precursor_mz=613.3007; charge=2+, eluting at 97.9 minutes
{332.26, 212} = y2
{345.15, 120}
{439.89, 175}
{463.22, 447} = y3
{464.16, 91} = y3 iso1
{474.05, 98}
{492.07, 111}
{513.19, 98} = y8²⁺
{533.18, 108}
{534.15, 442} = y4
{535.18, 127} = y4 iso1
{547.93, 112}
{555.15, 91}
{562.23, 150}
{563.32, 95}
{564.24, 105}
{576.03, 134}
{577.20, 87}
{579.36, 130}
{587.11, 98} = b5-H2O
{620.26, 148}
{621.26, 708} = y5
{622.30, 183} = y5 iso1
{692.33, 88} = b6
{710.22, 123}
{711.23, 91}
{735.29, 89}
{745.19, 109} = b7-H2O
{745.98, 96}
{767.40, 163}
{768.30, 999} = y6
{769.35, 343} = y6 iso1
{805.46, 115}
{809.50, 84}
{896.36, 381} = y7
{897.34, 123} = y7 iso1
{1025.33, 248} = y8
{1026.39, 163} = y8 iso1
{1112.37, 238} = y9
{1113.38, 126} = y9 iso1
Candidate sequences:
1. ISEQFSAMFR[Label:13C(6)15N(4)] - 0.99
Elemental formula: C48[13C]6H82N10[15N]4O16S; Calculated monoisotopic mass: 1224.5837 Da; Error: +2.6 ppm; Explained intensity: 68%; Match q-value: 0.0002; Protein match: Tubulin beta-6 chain (TUBB6, Q9BUF5); Position in protein: 381-390; Protein's organism: Homo sapiens; Residues the ladder does not order: F9-R10

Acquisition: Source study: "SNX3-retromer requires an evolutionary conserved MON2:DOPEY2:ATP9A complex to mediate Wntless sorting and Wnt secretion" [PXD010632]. Sample from Homo sapiens. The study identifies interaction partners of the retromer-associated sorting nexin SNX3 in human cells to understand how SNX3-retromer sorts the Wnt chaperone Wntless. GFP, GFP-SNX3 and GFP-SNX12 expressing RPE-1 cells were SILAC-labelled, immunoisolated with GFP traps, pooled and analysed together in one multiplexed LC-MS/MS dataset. Sample conditions: strain: RPE-1; material: cell lysate; extract: GFP nanotrap immunoprecipitation; silac channels: GFP (light), GFP-SNX3 (medium), GFP-SNX12 (heavy). The protease used was trypsin. The instrument in this experiment was LTQ Orbitrap Velos; ions were fragmented by CID. Fragment tolerance: 0.5 m/z.